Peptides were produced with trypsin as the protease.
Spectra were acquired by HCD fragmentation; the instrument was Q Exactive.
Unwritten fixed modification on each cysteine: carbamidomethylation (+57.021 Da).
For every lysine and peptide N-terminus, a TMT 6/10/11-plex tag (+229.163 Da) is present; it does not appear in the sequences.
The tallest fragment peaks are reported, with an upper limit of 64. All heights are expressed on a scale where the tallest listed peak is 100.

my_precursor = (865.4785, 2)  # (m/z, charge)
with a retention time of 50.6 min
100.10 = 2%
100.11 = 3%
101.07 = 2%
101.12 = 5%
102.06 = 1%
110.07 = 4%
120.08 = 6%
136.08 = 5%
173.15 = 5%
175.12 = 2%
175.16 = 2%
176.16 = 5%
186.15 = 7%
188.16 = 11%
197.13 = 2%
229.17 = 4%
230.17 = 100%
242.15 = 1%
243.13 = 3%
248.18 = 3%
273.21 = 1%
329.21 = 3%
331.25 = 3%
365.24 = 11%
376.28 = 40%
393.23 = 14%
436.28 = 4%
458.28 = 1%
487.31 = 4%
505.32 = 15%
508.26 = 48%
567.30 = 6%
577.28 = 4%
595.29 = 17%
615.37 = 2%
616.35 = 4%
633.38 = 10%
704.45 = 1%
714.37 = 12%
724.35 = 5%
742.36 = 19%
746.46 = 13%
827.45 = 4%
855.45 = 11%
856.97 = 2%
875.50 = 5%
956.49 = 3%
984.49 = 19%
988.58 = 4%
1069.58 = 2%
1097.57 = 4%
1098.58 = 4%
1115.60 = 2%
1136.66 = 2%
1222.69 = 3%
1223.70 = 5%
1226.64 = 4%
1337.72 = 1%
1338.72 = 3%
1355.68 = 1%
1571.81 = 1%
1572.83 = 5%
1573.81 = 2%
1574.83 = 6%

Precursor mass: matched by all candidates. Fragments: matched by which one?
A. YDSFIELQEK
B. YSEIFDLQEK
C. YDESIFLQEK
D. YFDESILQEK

A, namely YDSFIELQEK.

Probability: 0.99
Peak labels: [(230.17, "intact tag"), (508.26, "b2"), (376.28, "y1"), (742.36, "b4"), (984.49, "b6"), (595.29, "b3"), (505.32, "y2"), (393.23, "b1"), (746.46, "y4"), (714.37, "a4"), (855.45, "b5"), (365.24, "a1"), (633.38, "y3"), (567.30, "a3"), (120.08, "imm(F)"), (875.50, "y5"), (136.08, "imm(Y)"), (724.35, "b4-H2O"), (487.31, "y2-H2O"), (616.35, "y3-NH3"), (1098.58, "b7 isotope"), (988.58, "y6"), (827.45, "a5"), (1097.57, "b7"), (577.28, "b3-H2O"), (956.49, "a6"), (243.13, "internal-IE"), (1222.69, "y8"), (615.37, "y3-H2O"), (101.07, "imm(Q)"), (1069.58, "a7"), (242.15, "internal-LQ"), (1337.72, "y9"), (102.06, "imm(E)")]